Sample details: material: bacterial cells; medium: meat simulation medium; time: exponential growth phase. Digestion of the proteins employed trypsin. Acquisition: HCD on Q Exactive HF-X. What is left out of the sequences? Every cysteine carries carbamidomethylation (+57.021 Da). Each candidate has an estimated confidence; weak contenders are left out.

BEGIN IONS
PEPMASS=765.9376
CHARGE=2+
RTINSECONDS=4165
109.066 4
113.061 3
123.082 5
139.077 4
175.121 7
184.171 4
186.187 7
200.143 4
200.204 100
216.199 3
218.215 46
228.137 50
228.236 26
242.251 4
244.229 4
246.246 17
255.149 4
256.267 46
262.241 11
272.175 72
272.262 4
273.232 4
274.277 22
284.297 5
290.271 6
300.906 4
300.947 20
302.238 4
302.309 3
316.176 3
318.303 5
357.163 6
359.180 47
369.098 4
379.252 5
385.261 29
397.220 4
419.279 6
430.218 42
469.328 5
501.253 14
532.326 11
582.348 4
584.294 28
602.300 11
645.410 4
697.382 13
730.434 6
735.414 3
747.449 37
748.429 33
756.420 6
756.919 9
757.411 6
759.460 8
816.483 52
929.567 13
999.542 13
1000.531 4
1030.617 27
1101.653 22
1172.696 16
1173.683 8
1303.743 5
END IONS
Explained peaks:
| m/z | ion |
|---|---|
| 175.121 | y_1 +R |
| 272.175 | y_2 +P |
| 385.261 | y_3 +I |
| 532.326 | y_4 +F |
| 645.410 | y_5 +L |
| 759.460 | y_6 +N |
| 816.483 | y_7 +G |
| 929.567 | y_8 +L |
| 1030.617 | y_9 +T |
| 1101.653 | y_10 +A |
| 1172.696 | y_11 +A |
| 1303.743 | y_12 +M |
| 228.137 | b_2 +(+43.01)-AI |
| 359.180 | b_3 +M |
| 430.218 | b_4 +A |
| 501.253 | b_5 +A |
| 602.300 | b_6 +T |
| 999.542 | b_10 |
| 255.149 | y_2-NH3 |
| 584.294 | b_6-H2O |
| 697.382 | b_7-H2O |
| 200.143 | a_2 |
ID: (+43.01)-AIMAATLGNLFIPR (strong)
Mods: carbamylation on the N-terminus | Molecular formula: C69H115N19O18S | Monoisotopic mass: 1529.8388 Da | Mass error: +14.2 ppm | Matched intensity: 49% | Measured neutral mass: 1529.861 Da | Stretches of unproven order: A1-I2